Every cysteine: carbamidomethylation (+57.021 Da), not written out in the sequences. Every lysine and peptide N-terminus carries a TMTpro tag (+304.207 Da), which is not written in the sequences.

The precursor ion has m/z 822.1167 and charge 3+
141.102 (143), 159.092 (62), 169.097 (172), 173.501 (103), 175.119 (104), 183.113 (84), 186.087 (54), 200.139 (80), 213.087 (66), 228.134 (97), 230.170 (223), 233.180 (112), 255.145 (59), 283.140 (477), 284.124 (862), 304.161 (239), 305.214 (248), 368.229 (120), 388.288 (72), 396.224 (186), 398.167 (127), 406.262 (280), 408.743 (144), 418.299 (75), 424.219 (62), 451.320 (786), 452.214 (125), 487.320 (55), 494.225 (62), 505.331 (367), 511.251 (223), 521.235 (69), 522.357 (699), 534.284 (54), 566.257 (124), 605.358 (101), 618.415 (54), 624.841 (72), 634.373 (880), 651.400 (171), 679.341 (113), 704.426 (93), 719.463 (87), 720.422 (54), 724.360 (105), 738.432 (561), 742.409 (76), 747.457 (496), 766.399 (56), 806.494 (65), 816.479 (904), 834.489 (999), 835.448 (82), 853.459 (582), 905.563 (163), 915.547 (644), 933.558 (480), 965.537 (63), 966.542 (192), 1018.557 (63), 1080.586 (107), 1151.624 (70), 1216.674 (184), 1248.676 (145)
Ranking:
1. TVELSVPADPANLDSEAK (confidence 0.99)
Modified residues: only the fixed ones
Molecular formula: C95[13C]14H180N22[15N]4O37
Calculated mass: 2463.3354 Da
Error: -2.9 ppm
Protein: Acetyl-CoA carboxylase 1 (Acaca, P11497)
Species: Rattus norvegicus
Fragment assignments: 834.49 = b5 | 816.48 = b5-18 | 634.37 = b3 | 284.12 = internal-PAD | 451.32 = y1 | 522.36 = y2 | 915.55 = b6-18 | 853.46 = y5 | 738.43 = y4 | 747.46 = b4 | 933.56 = b6 | 283.14 = internal-PAN | 505.33 = b2 | 406.26 = b1 | 305.21 = cleaved tag | 511.25 = internal-PANLD | 966.54 = y6 | 396.22 = internal-PANL | 1216.67 = b9 | 169.10 = internal-PA | 651.40 = y3 | 905.56 = a6 | 1248.68 = y9 | 141.10 = internal-PA-28 | 398.17 = internal-DPAN | 452.21 = internal-PADPA | 566.26 = internal-PADPAN | 1080.59 = y7 | 228.13 = internal-NL | 719.46 = a4 | 835.45 = y5-18 | 200.14 = internal-NL-28 | 624.84 = y9(2+) | 1151.62 = y8 | 213.09 = internal-DP | 806.49 = a5 | 766.40 = y12(2+) | 487.32 = b2-18 | 186.09 = internal-AN | 720.42 = y4-18
Apparently also in the isolation window: TQAVFNHTEDYILLPDER/3 at m/z 822.42, with 175.12 = y1 | 304.16 = y2 | 605.36 = b3 | 704.43 = b4 | 742.41 = y6 | 965.54 = b6 | 1018.56 = y8

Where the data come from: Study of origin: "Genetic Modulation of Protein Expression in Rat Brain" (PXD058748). The biological source of the sample is Rattus norvegicus. Recorded for this sample: material: whole brain. Peptides were produced with trypsin as the protease. Instrument: Orbitrap Fusion; fragmentation: HCD.